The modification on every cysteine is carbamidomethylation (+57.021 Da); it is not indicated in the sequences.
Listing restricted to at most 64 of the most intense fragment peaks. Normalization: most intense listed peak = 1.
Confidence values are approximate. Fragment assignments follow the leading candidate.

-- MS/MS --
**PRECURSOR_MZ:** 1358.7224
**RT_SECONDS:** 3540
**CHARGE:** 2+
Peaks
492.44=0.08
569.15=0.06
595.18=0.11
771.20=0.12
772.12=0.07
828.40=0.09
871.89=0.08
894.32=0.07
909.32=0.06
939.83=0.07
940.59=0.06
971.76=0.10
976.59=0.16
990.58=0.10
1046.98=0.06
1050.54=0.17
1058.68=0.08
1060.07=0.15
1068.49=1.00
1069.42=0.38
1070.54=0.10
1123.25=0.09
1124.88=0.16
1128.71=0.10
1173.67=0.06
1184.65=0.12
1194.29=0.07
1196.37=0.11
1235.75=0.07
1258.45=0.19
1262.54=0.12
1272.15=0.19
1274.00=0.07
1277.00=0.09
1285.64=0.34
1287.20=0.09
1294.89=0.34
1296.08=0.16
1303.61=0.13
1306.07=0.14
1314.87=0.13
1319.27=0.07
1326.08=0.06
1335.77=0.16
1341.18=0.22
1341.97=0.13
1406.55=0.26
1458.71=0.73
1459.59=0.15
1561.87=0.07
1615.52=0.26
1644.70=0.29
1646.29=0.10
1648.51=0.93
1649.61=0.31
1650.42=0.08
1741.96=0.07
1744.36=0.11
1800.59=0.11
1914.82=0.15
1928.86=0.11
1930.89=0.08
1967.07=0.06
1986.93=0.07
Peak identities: 1068.49 y10, 1458.71 y13, 1644.70 y15, 1123.25 y20^2+, 1173.67 y21^2+, 771.20 b7, 828.40 b8, 1258.45 b12, 1648.51 b15, 1285.64 b24^2+, 1050.54 y10-H2O, 1928.86 y18-NH3, 1930.89 b18-H2O, 772.12 b7 iso1, 1069.42 y10 iso1, 1459.59 y13 iso1, 1649.61 b15 iso1
Shortlist:
  VVTATLWGEDADKFDGSRQPVLAIK, fairly confident, 90%
Monoisotopic mass: 2715.4232 Da | Precursor error: +2.6 ppm | Share of listed intensity explained: 48% | Taxon: Homo sapiens | Stretches of unproven order: V1-A4, L6-W7, E9-D10, A11-D12, K13-D15, G16-I24

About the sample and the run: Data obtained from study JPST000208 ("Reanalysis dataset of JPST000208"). The analysed material came from Homo sapiens. Recorded for this sample: material: cultured cells; health: colorectal cancer; mixed cell lines: SW480 (non-metastatic) and SW620 (metastatic). enzyme=trypsin. Data acquired on LTQ Orbitrap Velos. Low-resolution MS/MS; allow 0.5 m/z on fragment masses.